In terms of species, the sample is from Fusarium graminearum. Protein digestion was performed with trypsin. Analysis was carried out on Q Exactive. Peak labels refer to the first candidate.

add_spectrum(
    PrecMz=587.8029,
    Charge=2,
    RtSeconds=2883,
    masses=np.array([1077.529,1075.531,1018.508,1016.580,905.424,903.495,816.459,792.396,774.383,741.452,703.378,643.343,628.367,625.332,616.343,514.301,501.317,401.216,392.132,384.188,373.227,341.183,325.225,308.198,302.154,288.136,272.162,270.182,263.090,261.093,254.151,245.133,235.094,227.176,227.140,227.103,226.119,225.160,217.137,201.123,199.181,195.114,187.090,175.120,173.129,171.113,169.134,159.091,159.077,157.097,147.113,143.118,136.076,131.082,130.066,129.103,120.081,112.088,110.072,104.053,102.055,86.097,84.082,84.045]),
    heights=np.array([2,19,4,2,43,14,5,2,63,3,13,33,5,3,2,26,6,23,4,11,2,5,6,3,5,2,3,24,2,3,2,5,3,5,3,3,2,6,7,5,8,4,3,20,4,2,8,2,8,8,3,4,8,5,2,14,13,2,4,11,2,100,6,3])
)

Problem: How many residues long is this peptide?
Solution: It contains 10 residues.

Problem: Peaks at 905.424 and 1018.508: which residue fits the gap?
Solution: That is a gap of 113.084, so it matches leucine or isoleucine (L/I) (residue mass 113.084).

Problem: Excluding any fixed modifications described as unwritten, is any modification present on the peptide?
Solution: No, none to report.

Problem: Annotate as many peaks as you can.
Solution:
mz,ion
86.097,Imm-L/I
774.383,b7
905.424,y7
643.343,y5
514.301,y4
270.182,b3
175.120,y1
1075.531,y9
129.103,a2
104.053,Imm-M
384.188,y3-17
157.097,b2
217.137,int. LM-28
302.154,int. GLM
245.133,int. LM
392.132,int. MME
143.118,int. GL-28
1018.508,y8
227.103,int. PE
84.045,Imm-E-18
625.332,y5-18
235.094,int. MM-28
261.093,int. ME
112.088,Imm-R-17
171.113,int. GL
263.090,int. MM
102.055,Imm-E

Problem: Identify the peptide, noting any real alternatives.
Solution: VGLMMELPER (confidence 99%)